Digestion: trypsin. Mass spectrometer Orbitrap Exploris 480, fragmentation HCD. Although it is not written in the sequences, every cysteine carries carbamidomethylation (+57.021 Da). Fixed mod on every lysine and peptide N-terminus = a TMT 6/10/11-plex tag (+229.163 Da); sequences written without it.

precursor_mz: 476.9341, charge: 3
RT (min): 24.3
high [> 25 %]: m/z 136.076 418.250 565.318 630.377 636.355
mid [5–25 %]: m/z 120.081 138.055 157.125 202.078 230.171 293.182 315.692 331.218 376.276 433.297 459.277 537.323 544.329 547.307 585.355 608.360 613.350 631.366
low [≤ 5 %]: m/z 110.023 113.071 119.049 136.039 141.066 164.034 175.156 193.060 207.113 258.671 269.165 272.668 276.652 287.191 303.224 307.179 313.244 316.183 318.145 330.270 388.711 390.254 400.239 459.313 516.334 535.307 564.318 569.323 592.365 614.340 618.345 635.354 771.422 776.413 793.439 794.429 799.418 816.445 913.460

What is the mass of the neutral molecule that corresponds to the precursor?
1427.780 Da, obtained as 3 × (m/z − 1.00728).

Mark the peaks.
T[-18.0106]G-CO internal	113.071
F immonium	120.081
Y immonium	136.076
T[-18.0106]G internal	141.066
whole tag	230.171
y(3)++	258.671
a(1)+	303.224
y(4)-NH3++	307.179
y(4)++	315.692
b(1)+	331.218
y(1)+	376.276
y(5)-NH3++	388.711
a(2)+	390.254
b(2)-H2O+	400.239
b(2)+	418.250
y(2)+	433.297
y(3)+	516.334
a(3)+	537.323
b(3)-H2O+	547.307
b(3)+	565.318
a(4)+	608.360
y(4)-NH3+	613.350
b(4)-H2O+	618.345
y(4)+	630.377
b(4)+	636.355
a(5)+	771.422
y(5)-NH3+	776.413
y(5)+	793.439
b(5)+	799.418
b(6)+	913.460

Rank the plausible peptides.
TSFAYNT[-18.0106]GK (fairly high, 90%)

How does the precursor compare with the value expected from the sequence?
By calculation the m/z is 476.9344, which means an error of -0.7 ppm.

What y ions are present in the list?
y1, y2, y3, y4 and y5.

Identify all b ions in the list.
b1, b2, b3, b4, b5 and b6.

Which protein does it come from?
TonB-dependent receptor (EG352_16380, A0AAD0YY40, Chryseobacterium indologenes), residues 189 to 197; it is shared, with other genes numbering 1.